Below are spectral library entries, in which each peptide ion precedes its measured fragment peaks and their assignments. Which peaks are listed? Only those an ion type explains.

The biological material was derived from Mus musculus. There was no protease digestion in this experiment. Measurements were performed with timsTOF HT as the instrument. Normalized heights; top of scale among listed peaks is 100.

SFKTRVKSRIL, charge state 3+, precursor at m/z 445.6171
207.111 7 a2
235.103 2 b2
416.605 14 y10(3+)
427.784 2 y7-NH3(2+)
436.294 3 y7(2+)
439.943 6 precursor-NH3(3+)
478.311 3 y8-NH3(2+)
486.818 25 y8(2+)
488.322 12 y4
541.860 4 y9-H2O(2+)
542.356 11 y9-NH3(2+)
550.869 100 y9(2+)
616.406 2 y5
624.401 19 y10(2+)
715.480 2 y6
854.554 2 y7-NH3
Probability: 99%

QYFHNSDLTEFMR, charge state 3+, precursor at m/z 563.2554
231.095 7 int. TE
274.117 7 b2-H2O
306.160 9 y2
336.646 5 b5-H2O(2+)
380.166 5 b6-H2O(2+)
421.183 8 b3-H2O
437.679 24 b7-H2O(2+)
446.679 5 b7(2+)
447.220 4 y7-H2O(2+)
453.229 74 y3
454.166 6 int. HNSD
544.742 6 b9-H2O(2+)
557.253 22 precursor-H2O(3+)
559.233 8 b4-NH3
582.271 100 y4
625.282 16 y10(2+)
673.278 10 b5-NH3
683.322 97 y5
690.310 4 b5
698.817 7 y11(2+)
780.353 5 y12(2+)
796.401 18 y6
874.353 9 b7-H2O
875.332 44 b7-NH3
892.354 19 b7
911.419 6 y7
988.416 6 b8-NH3
998.457 7 y8
1005.447 4 b8
Probability: 99%